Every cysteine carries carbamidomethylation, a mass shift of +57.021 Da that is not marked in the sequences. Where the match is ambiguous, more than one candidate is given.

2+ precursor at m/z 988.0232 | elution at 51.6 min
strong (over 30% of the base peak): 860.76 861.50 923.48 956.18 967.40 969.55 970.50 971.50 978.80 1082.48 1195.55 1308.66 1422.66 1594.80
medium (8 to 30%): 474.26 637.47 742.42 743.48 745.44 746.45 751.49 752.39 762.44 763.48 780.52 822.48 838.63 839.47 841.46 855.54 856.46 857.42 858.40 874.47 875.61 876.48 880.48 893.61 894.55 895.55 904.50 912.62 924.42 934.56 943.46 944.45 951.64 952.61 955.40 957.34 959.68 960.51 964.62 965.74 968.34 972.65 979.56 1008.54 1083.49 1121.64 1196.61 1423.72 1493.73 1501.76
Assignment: PLAVTANLIDSENYWLR (very likely)
Molecular formula: C90H139N23O27
Theoretical neutral mass: 1974.0211 Da
Intensity explained: 47%
Observed mass: 1974.032 Da
Specificity: one end was not made by the enzyme
Order not fixed by the main ion series: P1-V4, W15-R17
Identified fragments:
474.26 y3
637.47 y4
751.49 y5
762.44 b8-H2O
763.48 b8-NH3
780.52 b8
875.61 b9-H2O
876.48 b9-NH3
880.48 y6
893.61 b9
894.55 b9 iso1
967.40 y7
968.34 y7 iso1
978.80 parent-H2O(2+)
1008.54 b10
1082.48 y8
1083.49 y8 iso1
1195.55 y9
1196.61 y9 iso1
1308.66 y10
1422.66 y11
1423.72 y11 iso1
1493.73 y12
1501.76 b14
1594.80 y13

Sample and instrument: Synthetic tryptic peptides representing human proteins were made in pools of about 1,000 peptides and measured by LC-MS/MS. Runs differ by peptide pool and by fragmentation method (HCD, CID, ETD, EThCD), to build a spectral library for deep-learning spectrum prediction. Recorded for this sample: run type: standard; material: synthetic tryptic peptide pool. Spectra were recorded on Orbitrap Fusion ETD using CID fragmentation. Expect fragment mass errors of up to 0.5 m/z. Material: synthetic peptides.